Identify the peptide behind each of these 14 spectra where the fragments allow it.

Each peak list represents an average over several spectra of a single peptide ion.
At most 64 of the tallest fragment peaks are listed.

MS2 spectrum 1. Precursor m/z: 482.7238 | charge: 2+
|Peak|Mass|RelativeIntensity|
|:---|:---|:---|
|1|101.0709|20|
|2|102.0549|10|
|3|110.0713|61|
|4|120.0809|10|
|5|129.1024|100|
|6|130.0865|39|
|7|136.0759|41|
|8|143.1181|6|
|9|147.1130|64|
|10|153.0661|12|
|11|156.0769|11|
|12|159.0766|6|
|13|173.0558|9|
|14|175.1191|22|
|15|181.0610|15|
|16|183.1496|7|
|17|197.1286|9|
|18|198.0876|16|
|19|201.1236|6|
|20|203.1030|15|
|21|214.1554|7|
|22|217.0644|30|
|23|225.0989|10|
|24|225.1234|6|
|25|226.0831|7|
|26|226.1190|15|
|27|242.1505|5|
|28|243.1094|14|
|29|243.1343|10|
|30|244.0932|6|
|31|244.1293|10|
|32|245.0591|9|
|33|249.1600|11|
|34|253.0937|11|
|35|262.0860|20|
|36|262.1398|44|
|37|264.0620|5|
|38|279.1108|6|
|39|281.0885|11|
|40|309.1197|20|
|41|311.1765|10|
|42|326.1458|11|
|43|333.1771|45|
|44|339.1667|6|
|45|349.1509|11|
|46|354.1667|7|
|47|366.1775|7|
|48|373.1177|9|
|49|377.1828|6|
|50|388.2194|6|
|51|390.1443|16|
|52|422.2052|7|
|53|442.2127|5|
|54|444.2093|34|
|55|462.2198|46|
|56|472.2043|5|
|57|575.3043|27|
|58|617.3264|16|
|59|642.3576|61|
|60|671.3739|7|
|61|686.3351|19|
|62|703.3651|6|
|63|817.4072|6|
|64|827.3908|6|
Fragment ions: 101.0709 immonium Q, 102.0549 immonium E, 129.1024 y1-H2O, 130.0865 y1-NH3, 147.1130 y1, 198.0876 b2-CH4SO, 244.1293 y2-H2O, 245.0591 b2-NH3, 262.0860 b2, 262.1398 y2, 326.1458 b3-CH4SO, 333.1771 y3, 373.1177 b3-NH3, 390.1443 b3, 444.2093 y4-H2O, 462.2198 y4, 575.3043 y5, 686.3351 y6-NH3, 703.3651 y6, 817.4072 y7
Likeliest peptide: M(ox)NQIEADK (confident, 99%)

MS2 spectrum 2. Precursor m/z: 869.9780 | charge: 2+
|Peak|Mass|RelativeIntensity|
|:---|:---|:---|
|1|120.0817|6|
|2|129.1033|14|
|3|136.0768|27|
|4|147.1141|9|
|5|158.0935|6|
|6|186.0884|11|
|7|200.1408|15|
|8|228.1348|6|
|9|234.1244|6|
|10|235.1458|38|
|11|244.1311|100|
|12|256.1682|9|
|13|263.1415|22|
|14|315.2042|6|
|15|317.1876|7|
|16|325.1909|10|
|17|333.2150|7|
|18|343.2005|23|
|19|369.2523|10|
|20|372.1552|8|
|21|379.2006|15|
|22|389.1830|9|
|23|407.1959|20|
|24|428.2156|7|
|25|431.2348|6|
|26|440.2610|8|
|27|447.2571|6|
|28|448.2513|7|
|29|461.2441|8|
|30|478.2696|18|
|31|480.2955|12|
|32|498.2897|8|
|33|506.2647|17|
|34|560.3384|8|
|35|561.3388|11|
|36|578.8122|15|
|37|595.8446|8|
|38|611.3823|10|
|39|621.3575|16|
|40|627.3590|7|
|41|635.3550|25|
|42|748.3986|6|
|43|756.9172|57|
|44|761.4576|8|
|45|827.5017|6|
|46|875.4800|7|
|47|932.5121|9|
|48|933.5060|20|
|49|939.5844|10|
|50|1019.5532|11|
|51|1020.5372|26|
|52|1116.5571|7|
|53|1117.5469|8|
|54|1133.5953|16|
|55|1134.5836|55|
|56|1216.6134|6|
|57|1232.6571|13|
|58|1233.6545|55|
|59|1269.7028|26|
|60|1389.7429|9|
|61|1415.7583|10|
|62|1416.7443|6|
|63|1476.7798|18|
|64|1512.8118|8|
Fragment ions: 120.0817 immonium F, 129.1033 y1-H2O, 147.1141 y1, 158.0935 a2, 186.0884 b2, 372.1552 b4, 480.2955 y4, 627.3590 y5, 939.5844 y8
Likeliest peptide: NAGELDTVLAKFPHVK (probable, 90%)

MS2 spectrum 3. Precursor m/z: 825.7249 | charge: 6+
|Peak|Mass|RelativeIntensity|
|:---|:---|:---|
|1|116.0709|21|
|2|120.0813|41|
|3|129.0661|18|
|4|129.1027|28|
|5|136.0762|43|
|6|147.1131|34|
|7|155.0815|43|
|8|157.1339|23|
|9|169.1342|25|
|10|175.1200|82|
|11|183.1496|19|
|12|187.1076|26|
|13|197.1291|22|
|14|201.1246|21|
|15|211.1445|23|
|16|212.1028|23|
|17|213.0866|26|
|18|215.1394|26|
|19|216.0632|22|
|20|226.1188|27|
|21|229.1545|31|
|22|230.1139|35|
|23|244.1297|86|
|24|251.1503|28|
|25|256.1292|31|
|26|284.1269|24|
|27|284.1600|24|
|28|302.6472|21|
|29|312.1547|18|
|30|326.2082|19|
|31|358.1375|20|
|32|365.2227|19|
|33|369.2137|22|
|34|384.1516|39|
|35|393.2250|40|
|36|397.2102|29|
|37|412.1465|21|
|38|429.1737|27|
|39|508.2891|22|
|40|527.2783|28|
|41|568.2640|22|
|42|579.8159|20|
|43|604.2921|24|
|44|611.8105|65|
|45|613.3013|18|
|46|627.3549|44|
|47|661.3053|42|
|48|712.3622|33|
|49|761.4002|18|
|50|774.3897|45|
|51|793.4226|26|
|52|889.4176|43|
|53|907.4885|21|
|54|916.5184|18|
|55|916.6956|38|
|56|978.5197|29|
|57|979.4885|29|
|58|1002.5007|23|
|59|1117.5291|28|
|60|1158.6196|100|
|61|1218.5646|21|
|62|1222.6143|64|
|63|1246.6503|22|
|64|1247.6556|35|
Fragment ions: 120.0813 immonium F, 136.0762 immonium Y, 175.1200 y1, 187.1076 a2, 256.1292 PGT internal, 302.6472 y4++, 312.1547 VDP internal, 661.3053 y5, 774.3897 y6, 889.4176 y7, 1002.5007 y8, 1117.5291 y9
Likeliest peptide: N(deam)VTIM(ox)KLDPYINVDPGTM(ox)SPIQHGEVFVTEDGAETDLDLGHYER (unlikely, 30%); alternatively NVTIM(ox)KLDPYIN(deam)VDPGTM(ox)SPIQHGEVFVTEDGAETDLDLGHYER (unlikely, 30%)

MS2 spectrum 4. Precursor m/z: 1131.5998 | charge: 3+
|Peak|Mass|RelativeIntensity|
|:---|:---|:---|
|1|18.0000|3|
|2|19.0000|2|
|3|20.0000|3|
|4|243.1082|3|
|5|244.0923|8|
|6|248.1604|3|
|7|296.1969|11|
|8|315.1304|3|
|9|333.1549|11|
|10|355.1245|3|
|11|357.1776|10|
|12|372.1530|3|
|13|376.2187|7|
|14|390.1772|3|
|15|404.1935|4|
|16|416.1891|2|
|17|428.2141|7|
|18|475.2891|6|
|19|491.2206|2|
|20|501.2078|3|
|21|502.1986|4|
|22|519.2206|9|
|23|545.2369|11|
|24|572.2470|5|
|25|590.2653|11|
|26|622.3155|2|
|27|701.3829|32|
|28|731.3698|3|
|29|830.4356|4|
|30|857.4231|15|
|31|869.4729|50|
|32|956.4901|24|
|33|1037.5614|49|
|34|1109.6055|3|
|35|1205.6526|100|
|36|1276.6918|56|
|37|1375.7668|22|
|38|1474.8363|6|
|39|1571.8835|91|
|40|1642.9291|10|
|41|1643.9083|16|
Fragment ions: 243.1082 GQG internal, 248.1604 y2, 296.1969 PVV internal, 315.1304 QGE internal, 333.1549 FGQ internal, 357.1776 EVQ internal, 372.1530 GQGE internal, 376.2187 y3, 390.1772 FGQG internal, 475.2891 y4, 622.3155 PAPEVQ internal, 701.3829 y6, 869.4729 y8, 1037.5614 y10, 1205.6526 y12, 1276.6918 y13, 1375.7668 y14, 1474.8363 y15, 1571.8835 y16, 1642.9291 y17, 1643.9083 y17 isotope
Likeliest peptide: N(deam)GLLSLGVSYRFGQGEAAPVVAPAPAPAPEVQTK (probable, 90%)

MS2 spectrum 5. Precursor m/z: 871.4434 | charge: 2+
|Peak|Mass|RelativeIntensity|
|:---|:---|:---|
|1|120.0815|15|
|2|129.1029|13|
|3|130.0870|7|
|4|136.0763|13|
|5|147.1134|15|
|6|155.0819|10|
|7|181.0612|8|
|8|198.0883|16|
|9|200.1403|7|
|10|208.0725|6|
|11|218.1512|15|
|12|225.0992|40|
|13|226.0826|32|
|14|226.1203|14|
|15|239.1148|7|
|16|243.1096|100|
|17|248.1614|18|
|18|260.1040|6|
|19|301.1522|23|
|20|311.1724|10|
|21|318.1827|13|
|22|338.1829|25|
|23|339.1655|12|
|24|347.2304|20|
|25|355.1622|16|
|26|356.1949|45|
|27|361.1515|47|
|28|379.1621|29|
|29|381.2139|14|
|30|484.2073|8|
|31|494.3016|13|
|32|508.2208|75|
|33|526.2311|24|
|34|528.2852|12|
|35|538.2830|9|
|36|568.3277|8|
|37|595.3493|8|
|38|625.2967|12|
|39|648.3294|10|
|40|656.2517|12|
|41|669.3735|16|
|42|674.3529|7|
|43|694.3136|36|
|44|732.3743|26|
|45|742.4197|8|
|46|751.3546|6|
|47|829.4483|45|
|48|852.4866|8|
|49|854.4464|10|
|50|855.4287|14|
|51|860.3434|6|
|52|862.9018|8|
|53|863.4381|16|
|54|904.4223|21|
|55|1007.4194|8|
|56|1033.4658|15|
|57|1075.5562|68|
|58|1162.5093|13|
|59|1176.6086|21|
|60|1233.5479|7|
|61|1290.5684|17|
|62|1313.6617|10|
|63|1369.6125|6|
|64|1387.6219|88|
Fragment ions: 120.0815 immonium F, 129.1029 y1-H2O, 130.0870 y1-NH3, 136.0763 immonium Y, 147.1134 y1, 155.0819 b2, 226.1203 b3, 355.1622 b4, 484.2073 b5, 656.2517 b7, 860.3434 b9, 1007.4194 b10, 1369.6125 b13
Likeliest peptide: PGAEEGDGFFYAKLIK (probable, 90%)

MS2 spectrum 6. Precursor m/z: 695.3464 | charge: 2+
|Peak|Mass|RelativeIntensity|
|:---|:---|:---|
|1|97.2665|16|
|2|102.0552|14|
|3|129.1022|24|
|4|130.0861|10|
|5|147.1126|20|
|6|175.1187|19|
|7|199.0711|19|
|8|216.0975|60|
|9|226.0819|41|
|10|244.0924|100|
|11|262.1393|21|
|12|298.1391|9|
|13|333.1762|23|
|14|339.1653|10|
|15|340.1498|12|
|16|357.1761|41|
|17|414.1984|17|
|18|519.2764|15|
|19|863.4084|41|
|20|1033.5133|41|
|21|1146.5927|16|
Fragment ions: 102.0552 immonium E, 129.1022 y1-H2O, 130.0861 y1-NH3, 147.1126 y1, 216.0975 a2, 226.0819 b2-H2O, 244.0924 b2, 262.1393 y2, 333.1762 y3, 339.1653 b3-H2O, 340.1498 b3-NH3, 357.1761 b3, 414.1984 b4, 519.2764 y5, 863.4084 y8, 1033.5133 y10, 1146.5927 y11
Likeliest peptide: NELGLSQESVADK (confident, 99%)

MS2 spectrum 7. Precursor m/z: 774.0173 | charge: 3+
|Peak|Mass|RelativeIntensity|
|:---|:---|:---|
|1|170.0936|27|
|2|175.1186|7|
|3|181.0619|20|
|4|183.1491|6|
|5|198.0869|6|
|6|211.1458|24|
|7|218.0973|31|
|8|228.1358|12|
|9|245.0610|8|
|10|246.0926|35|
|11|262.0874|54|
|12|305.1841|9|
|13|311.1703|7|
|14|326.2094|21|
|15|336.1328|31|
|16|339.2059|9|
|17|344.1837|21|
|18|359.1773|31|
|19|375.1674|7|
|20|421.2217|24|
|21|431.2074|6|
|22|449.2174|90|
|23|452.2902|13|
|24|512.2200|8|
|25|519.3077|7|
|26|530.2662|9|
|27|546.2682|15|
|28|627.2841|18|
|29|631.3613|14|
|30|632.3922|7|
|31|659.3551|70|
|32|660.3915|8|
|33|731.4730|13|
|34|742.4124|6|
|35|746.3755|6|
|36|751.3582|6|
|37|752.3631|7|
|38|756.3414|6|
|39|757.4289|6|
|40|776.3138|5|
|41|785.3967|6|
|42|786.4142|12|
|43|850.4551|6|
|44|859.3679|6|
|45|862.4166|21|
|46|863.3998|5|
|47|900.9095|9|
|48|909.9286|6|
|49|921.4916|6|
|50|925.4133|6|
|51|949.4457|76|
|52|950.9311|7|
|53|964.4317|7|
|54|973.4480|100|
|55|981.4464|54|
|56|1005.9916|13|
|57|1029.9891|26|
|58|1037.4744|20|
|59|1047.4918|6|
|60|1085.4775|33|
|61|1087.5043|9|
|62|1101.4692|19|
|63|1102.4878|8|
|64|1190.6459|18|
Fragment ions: 175.1186 y1, 198.0869 b2-CH4SO, 245.0610 b2-NH3, 262.0874 b2, 311.1703 b3-CH4SO, 375.1674 b3, 431.2074 YRE-H2O internal, 449.2174 YRE internal, 950.9311 b15++, 964.4317 y15-H2O++, 973.4480 y15++, 1029.9891 y16++, 1085.4775 y8
Likeliest peptide: NM(ox)LPSLYREDPEFYENMR (probable, 90%)

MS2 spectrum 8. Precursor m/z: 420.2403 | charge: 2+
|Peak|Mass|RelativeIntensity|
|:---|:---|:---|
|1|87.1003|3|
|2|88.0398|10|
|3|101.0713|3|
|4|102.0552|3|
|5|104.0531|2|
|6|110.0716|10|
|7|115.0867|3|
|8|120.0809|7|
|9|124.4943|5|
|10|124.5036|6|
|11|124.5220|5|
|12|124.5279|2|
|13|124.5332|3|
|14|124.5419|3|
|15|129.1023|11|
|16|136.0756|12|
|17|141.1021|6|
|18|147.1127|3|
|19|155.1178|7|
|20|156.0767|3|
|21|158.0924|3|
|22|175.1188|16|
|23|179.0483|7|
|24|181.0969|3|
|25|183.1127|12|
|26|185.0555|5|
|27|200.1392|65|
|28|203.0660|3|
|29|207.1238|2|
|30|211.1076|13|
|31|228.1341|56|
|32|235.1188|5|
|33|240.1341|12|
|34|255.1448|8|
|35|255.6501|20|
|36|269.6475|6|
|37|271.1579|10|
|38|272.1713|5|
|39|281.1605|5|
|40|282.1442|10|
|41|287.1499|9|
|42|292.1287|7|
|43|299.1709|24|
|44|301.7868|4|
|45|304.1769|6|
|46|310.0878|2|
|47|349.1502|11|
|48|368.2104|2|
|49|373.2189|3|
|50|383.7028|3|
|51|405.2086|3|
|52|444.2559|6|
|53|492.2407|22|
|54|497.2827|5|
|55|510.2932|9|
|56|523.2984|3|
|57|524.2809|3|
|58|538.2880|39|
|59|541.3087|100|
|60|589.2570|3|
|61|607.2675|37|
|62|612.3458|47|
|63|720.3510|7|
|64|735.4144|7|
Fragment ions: 158.0924 y1-NH3, 175.1188 y1, 200.1392 a2, 211.1076 b2-NH3, 228.1341 b2, 240.1341 APA internal, 255.1448 y2-NH3, 271.1579 y5++, 272.1713 y2, 281.1605 b3-H2O, 282.1442 b3-NH3, 299.1709 b3, 373.2189 y3, 444.2559 y4, 523.2984 y5-H2O, 524.2809 y5-NH3, 541.3087 y5, 612.3458 y6
Likeliest peptide: NLAPATPR (confident, 99%)

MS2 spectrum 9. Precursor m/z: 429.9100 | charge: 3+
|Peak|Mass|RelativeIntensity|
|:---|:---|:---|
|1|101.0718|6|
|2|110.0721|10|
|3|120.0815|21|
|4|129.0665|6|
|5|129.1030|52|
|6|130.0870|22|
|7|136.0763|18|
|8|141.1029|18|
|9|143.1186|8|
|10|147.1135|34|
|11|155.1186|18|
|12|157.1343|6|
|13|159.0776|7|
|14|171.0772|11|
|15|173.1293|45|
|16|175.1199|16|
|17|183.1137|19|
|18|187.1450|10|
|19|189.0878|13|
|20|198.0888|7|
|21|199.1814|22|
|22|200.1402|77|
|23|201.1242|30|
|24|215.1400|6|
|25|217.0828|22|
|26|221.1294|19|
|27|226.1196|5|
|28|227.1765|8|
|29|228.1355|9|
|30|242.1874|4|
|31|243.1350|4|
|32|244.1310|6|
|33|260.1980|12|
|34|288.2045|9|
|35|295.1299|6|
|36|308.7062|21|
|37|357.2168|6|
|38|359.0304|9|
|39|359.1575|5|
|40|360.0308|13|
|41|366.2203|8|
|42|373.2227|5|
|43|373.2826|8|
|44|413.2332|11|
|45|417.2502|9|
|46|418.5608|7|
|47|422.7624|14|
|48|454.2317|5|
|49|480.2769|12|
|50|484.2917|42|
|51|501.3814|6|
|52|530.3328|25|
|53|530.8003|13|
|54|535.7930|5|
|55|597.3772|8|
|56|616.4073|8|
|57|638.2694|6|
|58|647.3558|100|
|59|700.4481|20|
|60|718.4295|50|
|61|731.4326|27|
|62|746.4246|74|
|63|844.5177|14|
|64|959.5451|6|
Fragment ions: 129.1030 y1-H2O, 130.0870 y1-NH3, 147.1135 y1, 187.1450 y3++, 200.1402 a2, 228.1355 b2, 242.1874 y2-H2O, 260.1980 y2, 308.7062 y5++, 357.2168 y6-H2O++, 359.1575 DDK internal, 366.2203 y6++, 373.2826 y3, 422.7624 y7++, 480.2769 y8++, 501.3814 y4, 530.8003 y9++, 616.4073 y5, 731.4326 y6, 844.5177 y7, 959.5451 y8
Likeliest peptide: NITDIDDKIIK (confident, 99%)

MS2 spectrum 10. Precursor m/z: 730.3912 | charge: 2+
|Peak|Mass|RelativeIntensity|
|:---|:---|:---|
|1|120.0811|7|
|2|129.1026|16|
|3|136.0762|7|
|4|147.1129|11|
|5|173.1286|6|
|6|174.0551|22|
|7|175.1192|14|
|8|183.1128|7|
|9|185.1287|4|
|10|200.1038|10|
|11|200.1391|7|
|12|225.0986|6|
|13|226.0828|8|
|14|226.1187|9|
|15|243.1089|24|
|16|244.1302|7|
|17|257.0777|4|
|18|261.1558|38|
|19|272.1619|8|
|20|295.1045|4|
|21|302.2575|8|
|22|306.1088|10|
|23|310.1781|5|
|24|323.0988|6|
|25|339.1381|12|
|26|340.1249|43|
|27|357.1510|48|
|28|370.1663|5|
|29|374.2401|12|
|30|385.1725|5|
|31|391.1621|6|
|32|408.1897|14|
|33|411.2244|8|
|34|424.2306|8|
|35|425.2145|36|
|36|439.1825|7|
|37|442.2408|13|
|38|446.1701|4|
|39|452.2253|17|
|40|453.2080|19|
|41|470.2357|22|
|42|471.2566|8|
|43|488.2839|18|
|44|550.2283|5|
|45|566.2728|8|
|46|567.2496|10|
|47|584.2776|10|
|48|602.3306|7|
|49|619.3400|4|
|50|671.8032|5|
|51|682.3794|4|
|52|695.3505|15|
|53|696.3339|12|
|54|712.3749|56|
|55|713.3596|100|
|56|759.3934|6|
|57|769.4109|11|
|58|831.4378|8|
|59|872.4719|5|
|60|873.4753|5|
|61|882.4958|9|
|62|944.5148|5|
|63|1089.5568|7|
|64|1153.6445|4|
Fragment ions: 129.1026 y1-H2O, 147.1129 y1, 244.1302 y2-NH3, 261.1558 y2, 357.1510 QNN internal, 374.2401 y3, 385.1725 b4-H2O, 470.2357 QNNI internal, 471.2566 y4-NH3, 488.2839 y4, 602.3306 y5, 831.4378 y7, 944.5148 y8
Likeliest peptide: N(deam)SLSLITQNNINK (confident, 99%)

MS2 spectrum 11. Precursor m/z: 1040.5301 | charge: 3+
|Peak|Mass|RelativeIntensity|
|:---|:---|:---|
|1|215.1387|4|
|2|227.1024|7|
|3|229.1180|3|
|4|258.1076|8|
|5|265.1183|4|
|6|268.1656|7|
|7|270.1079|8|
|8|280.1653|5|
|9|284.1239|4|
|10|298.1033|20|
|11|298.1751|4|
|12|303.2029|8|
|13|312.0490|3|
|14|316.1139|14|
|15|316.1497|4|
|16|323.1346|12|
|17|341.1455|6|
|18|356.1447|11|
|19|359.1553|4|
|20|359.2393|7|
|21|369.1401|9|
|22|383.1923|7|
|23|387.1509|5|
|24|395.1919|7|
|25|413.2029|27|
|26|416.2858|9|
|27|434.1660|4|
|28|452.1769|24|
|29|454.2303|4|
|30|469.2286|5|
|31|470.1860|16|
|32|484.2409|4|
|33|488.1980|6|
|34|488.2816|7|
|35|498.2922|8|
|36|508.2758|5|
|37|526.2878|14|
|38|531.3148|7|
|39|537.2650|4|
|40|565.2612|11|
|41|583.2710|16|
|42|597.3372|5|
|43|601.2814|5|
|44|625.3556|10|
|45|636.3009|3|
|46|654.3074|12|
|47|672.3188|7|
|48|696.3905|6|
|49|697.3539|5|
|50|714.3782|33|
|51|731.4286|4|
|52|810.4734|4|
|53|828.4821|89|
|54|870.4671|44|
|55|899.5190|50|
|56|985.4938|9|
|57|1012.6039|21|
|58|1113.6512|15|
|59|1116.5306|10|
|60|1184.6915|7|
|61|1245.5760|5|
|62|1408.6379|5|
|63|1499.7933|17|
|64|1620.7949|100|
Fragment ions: 316.1497 a3, 356.1447 PEE internal, 359.2393 y3, 383.1923 GVPE internal, 469.2286 PEEL internal, 484.2409 y9-H2O++, 488.2816 y4, 697.3539 y6-NH3, 714.3782 y6, 870.4671 y8, 985.4938 y9, 1116.5306 y10, 1245.5760 y11, 1408.6379 y12, 1499.7933 b13, 1620.7949 y14
Likeliest peptide: N(deam)VEYWVALIQPGKVLYEMDGVPEELAR (probable, 90%)

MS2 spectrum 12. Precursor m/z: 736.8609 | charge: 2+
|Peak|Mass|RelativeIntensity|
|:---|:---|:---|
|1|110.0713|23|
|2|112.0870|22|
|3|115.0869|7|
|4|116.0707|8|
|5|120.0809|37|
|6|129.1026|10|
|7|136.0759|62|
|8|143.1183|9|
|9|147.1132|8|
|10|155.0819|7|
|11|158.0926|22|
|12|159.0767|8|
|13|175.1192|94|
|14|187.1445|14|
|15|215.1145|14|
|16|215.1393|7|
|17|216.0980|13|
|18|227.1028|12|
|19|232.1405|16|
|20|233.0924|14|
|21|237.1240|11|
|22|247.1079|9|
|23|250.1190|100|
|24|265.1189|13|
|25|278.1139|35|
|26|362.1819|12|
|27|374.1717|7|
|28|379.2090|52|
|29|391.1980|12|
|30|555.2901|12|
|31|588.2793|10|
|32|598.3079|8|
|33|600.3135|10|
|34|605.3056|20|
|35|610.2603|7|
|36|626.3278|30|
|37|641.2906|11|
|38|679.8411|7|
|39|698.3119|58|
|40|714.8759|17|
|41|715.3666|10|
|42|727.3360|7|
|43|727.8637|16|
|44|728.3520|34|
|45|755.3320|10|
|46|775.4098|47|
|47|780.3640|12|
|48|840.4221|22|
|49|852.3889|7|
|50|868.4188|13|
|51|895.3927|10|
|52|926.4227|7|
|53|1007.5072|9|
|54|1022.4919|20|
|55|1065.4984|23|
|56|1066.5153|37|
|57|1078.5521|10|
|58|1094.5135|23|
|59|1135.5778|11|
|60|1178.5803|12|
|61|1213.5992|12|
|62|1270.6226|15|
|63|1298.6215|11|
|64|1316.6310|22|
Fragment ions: 112.0870 immonium R-NH3, 120.0809 immonium F, 136.0759 immonium Y, 158.0926 y1-NH3, 175.1192 y1, 215.1145 y2-NH3, 227.1028 PE internal, 232.1405 y2, 250.1190 a2, 278.1139 b2, 362.1819 y3-NH3, 374.1717 b3-NH3, 379.2090 y3, 391.1980 b3, 588.2793 y5-NH3, 598.3079 y11++, 605.3056 y5, 679.8411 y12++, 698.3119 b6, 727.3360 a7, 728.3520 p-NH3++, 755.3320 b7, 775.4098 y7, 840.4221 a8, 868.4188 b8, 895.3927 y8-NH3, 1065.4984 y10-NH3, 1066.5153 a10, 1094.5135 b10, 1178.5803 y11-NH3
Likeliest peptide: NYLGIDGIPEFGR plus a sodium ion in place of a proton (+21.982 Da), site not determined (likely, 75%); alternatively NYLGIDGLPEFGR plus a sodium ion in place of a proton (+21.982 Da), site not determined (unlikely, 25%)

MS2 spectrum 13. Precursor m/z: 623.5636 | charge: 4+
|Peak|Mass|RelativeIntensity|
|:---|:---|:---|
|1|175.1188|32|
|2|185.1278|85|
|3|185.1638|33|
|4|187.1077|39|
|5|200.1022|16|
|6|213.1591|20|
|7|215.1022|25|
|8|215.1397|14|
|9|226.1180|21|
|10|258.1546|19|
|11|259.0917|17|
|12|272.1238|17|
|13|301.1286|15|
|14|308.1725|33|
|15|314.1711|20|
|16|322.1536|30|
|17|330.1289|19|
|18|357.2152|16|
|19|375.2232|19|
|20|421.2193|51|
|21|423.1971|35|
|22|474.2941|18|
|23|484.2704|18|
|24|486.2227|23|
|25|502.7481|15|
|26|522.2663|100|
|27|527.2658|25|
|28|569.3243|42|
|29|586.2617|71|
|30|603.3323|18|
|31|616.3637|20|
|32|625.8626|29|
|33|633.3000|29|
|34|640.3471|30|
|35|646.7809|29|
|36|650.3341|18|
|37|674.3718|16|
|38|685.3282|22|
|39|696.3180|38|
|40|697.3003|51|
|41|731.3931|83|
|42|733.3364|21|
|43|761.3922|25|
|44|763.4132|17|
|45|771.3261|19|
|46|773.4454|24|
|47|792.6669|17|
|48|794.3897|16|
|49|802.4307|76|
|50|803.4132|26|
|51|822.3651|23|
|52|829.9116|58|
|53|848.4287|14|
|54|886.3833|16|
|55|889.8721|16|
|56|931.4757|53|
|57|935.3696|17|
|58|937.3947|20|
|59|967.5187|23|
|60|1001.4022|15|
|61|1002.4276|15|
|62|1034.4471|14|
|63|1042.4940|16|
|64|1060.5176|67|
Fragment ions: 484.2704 y9++, 569.3243 y11++, 625.8626 y12++, 697.3003 b12-H2O++, 967.5187 y9
Likeliest peptide: NN(deam)EFNHENLQLGINEAHALGKK (unlikely, 25%); alternatively N(deam)NEFNHENLQLGINEAHALGKK (unlikely, 20%); alternatively NNEFN(deam)HENLQLGINEAHALGKK (unlikely, 10%); alternatively NNEFNHEN(deam)LQLGINEAHALGKK (unlikely, 5%)

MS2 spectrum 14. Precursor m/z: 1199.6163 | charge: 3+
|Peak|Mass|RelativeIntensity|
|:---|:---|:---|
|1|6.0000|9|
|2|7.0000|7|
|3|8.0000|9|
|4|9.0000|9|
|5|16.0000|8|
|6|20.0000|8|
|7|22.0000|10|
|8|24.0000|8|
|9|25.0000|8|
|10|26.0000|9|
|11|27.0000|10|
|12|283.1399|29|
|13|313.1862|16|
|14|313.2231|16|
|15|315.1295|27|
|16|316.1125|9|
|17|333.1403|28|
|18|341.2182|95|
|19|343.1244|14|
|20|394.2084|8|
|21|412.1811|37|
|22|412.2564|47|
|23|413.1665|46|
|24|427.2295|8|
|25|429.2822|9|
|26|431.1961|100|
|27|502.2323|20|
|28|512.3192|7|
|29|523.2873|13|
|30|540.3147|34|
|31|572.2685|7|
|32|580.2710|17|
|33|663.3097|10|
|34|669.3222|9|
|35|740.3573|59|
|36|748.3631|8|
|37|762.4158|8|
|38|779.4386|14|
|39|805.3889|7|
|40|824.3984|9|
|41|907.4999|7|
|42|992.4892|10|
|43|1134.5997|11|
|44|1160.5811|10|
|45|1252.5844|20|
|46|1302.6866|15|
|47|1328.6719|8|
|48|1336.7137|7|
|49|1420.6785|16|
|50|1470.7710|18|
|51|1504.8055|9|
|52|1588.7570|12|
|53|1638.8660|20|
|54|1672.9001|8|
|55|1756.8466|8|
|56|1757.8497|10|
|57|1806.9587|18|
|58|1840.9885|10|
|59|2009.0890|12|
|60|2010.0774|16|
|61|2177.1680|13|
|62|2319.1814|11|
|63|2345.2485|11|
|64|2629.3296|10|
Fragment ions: 283.1399 PQG internal, 313.1862 LAQ internal, 313.2231 a3, 315.1295 y3-H2O, 316.1125 y3-NH3, 333.1403 y3, 341.2182 b3, 394.2084 PAPQ internal, 412.1811 y4-H2O, 412.2564 b4, 413.1665 y4-NH3, 512.3192 a5, 523.2873 b5-NH3, 540.3147 b5, 572.2685 y6, 580.2710 PAPQAD internal, 740.3573 y8, 762.4158 b8-NH3, 779.4386 b8, 907.4999 b10, 1252.5844 y13, 1336.7137 b14, 1420.6785 y15, 1504.8055 b16, 1588.7570 y17, 1672.9001 b18, 1756.8466 y19, 1757.8497 y19 isotope, 1840.9885 b20, 2009.0890 b22, 2010.0774 b22 isotope, 2177.1680 b24, 2345.2485 b26
Likeliest peptide: NLLAQPAAGATEAKPAPAPAPAPAPAPQADTPAAAPQGE (probable, 90%)

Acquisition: Sampled organism(s): Escherichia coli. Peptides were fragmented with HCD.